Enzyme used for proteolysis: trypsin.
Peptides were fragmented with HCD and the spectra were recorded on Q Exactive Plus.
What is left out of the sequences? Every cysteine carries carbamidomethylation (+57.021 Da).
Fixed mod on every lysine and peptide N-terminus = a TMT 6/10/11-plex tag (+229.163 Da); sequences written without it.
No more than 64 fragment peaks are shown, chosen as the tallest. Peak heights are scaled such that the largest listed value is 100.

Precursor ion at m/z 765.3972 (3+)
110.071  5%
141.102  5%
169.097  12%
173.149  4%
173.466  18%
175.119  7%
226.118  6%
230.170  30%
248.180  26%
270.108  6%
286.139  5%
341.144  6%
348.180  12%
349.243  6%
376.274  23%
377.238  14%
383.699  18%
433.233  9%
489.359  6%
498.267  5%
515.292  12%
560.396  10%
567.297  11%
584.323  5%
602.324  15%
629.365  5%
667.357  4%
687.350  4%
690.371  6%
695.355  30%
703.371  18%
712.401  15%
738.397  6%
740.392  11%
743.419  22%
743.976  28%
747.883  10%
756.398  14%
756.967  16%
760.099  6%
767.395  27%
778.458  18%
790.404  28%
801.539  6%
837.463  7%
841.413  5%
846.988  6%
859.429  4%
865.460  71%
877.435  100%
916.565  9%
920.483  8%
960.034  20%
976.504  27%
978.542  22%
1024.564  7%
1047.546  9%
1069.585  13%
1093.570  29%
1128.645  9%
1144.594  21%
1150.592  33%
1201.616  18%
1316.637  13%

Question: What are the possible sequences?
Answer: SSYQAVIN[Deamidated]GPAVSSTSPTAAR
How sure: 99%

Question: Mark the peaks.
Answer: 877.435 = y9, 865.460 = b6, 1150.592 = b9, 230.170 = cleaved tag, 695.355 = b4, 1093.570 = b8, 790.404 = y8, 976.504 = y10, 978.542 = b7, 1144.594 = y12, 1201.616 = y13, 703.371 = y7, 602.324 = y6, 1316.637 = y14, 515.292 = y5, 169.097 = int. PA, 567.297 = b3, 1047.546 = y11, 837.463 = a6, 175.119 = y1, 341.144 = int. N[Deamidated]GPA, 270.108 = int. N[Deamidated]GP, 226.118 = int. GPA, 141.102 = int. PA-CO, 498.267 = y5-NH3, 286.139 = int. IN[Deamidated]G, 859.429 = y9-H2O, 667.357 = a4

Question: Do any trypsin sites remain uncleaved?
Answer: It has none.

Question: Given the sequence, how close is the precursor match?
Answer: Calc. m/z 765.3990, error -2.4 ppm.

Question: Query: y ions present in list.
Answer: y1, y5, y6, y7, y8, y9, y10, y11, y12, y13 and y14.

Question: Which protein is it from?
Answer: Putative actin binding protein (CTHT_0059400, G0SER2, Chaetomium thermophilum), residues 15 to 35.